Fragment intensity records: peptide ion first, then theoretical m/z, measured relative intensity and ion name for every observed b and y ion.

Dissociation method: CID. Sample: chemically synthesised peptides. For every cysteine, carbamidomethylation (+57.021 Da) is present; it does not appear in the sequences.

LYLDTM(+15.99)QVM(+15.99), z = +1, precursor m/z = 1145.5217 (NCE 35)
<pre>
(393.180,50) = y3
(505.266,20) = b4
(540.216,110) = y4
(606.313,30) = b5
(641.263,120) = y5
(753.349,120) = b6
(756.290,70) = y6
(869.374,300) = y7
(881.407,290) = b7
(980.476,999) = b8
(1032.438,20) = y8
</pre>

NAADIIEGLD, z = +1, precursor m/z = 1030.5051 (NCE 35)
<pre>
(372.151,20) = b4
(485.235,80) = b5
(546.277,50) = y5
(598.320,160) = b6
(659.361,20) = y6
(727.362,180) = b7
(774.388,10) = y7
(784.384,190) = b8
(845.425,20) = y8
(897.468,999) = b9
</pre>

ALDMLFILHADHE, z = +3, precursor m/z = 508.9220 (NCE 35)
<pre>
(185.128,40) = b2
(300.155,20) = b3
(417.709,10) = y7²⁺
(431.196,20) = b4
(491.243,480) = y8²⁺
(544.280,20) = b5
(547.785,50) = y9²⁺
(613.305,90) = y10²⁺
(670.819,999) = y11²⁺
(689.353,20) = b12²⁺
(691.348,10) = b6
(727.361,20) = y12²⁺
</pre>

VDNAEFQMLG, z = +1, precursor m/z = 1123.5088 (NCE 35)
<pre>
(448.222,10) = y4
(529.225,10) = b5
(595.291,30) = y5
(676.294,40) = b6
(804.352,110) = b7
(909.413,20) = y8
(935.393,360) = b8
(1048.477,999) = b9
</pre>

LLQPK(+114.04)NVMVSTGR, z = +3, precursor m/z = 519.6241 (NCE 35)
<pre>
(175.119,30) = y1
(210.614,10) = y4²⁺
(227.175,250) = b2
(232.140,30) = y2
(260.148,40) = y5²⁺
(325.668,70) = y6²⁺
(333.188,100) = y3
(347.716,20) = b5²⁺
(355.234,500) = b3
(375.202,40) = y7²⁺
(404.737,50) = b6²⁺
(420.220,579) = y4
(432.224,40) = y8²⁺
(452.287,10) = b4
(454.272,140) = b7²⁺
(553.293,230) = y9²⁺
(569.326,140) = b9²⁺
(601.819,999) = y10²⁺
(612.842,20) = b10²⁺
(650.329,400) = y6
(663.366,30) = b11²⁺
(665.848,599) = y11²⁺
(694.425,40) = b5
(722.390,90) = y12²⁺
(749.397,30) = y7
(808.468,40) = b6
(863.440,20) = y8
(907.536,40) = b7
(1038.576,20) = b8
</pre>

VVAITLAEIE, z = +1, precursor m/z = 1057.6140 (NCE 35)
<pre>
(484.313,20) = b5
(597.397,70) = b6
(668.434,90) = b7
(675.356,30) = y6
(788.440,10) = y7
(797.477,639) = b8
(859.477,10) = y8
(910.561,999) = b9
</pre>

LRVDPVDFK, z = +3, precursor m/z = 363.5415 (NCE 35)
<pre>
(147.113,30) = y1
(185.134,10) = b3²⁺
(242.648,629) = b4²⁺
(254.642,10) = y4²⁺
(270.192,80) = b2
(291.174,200) = b5²⁺
(294.181,360) = y2
(303.168,430) = y5²⁺
(340.708,669) = b6²⁺
(369.261,20) = b3
(398.222,490) = b7²⁺
(409.208,999) = y3
(410.216,300) = y7²⁺
(471.756,30) = b8²⁺
(484.288,280) = b4
(488.267,50) = y8²⁺
(508.277,120) = y4
(581.341,360) = b5
(605.329,250) = y5
(680.409,20) = b6
</pre>

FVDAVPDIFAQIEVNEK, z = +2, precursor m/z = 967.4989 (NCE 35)
<pre>
(362.171,40) = b3
(390.198,20) = y3
(433.208,110) = b4
(532.277,210) = b5
(618.309,60) = y5
(701.864,70) = y12²⁺
(731.393,50) = y6
(751.398,20) = y13²⁺
(857.440,60) = b8
(859.452,30) = y7
(893.965,20) = y16²⁺
(930.489,70) = y8
(1004.509,40) = b9
(1077.557,120) = y9
(1190.642,40) = y10
(1203.604,20) = b11
(1305.668,30) = y11
(1316.688,20) = b12
(1402.721,999) = y12
(1445.731,20) = b13
(1501.790,40) = y13
(1544.800,50) = b14
(1572.827,10) = y14
</pre>

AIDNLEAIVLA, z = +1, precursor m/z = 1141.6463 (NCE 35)
<pre>
(527.282,10) = b5
(656.325,40) = b6
(727.362,90) = b7
(840.446,300) = b8
(939.515,999) = b9
(1052.599,999) = b10
</pre>

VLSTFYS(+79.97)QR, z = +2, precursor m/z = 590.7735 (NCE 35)
<pre>
(175.119,20) = y1
(213.160,210) = b2
(300.192,80) = b3
(303.178,60) = y2
(390.657,30) = y5²⁺
(401.239,30) = b4
(441.181,10) = y6²⁺
(470.176,180) = y3
(484.697,240) = y7²⁺
(541.239,999) = y8²⁺
(548.308,170) = b5
(633.239,260) = y4
(711.371,50) = b6
(780.308,200) = y5
(881.355,170) = y6
(968.387,579) = y7
</pre>

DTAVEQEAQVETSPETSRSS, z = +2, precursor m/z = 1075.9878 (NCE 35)
<pre>
(349.183,20) = y3
(387.187,20) = b4
(436.215,50) = y4
(516.230,20) = b5
(537.263,100) = y5
(644.289,40) = b6
(654.307,10) = y12²⁺
(666.305,10) = y6
(754.347,20) = y14²⁺
(763.358,999) = y7
(773.331,100) = b7
(818.376,40) = y15²⁺
(844.368,150) = b8
(850.390,529) = y8
(882.898,70) = y16²⁺
(932.432,40) = y17²⁺
(951.438,400) = y9
(967.951,30) = y18²⁺
(972.427,210) = b9
(979.951,60) = b18²⁺
(1018.474,230) = y19²⁺
(1023.467,160) = b19²⁺
(1080.480,90) = y10
(1179.549,300) = y11
(1200.538,190) = b11
(1301.586,250) = b12
(1307.607,170) = y12
(1378.645,150) = y13
(1388.618,290) = b13
(1507.687,80) = y14
(1614.713,30) = b15
(1635.746,60) = y15
(1715.761,20) = b16
(1764.788,40) = y16
(1802.793,20) = b17
</pre>

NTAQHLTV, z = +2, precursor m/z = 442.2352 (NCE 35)
<pre>
(216.098,599) = b2
(219.134,250) = y2
(287.135,100) = b3
(332.218,30) = y3
(333.172,30) = b6²⁺
(334.690,30) = y6²⁺
(383.696,939) = b7²⁺
(385.214,140) = y7²⁺
(415.194,220) = b4
(469.277,110) = y4
(552.253,70) = b5
(597.336,300) = y5
(665.337,320) = b6
(668.373,999) = y6
(766.384,539) = b7
(769.420,30) = y7
</pre>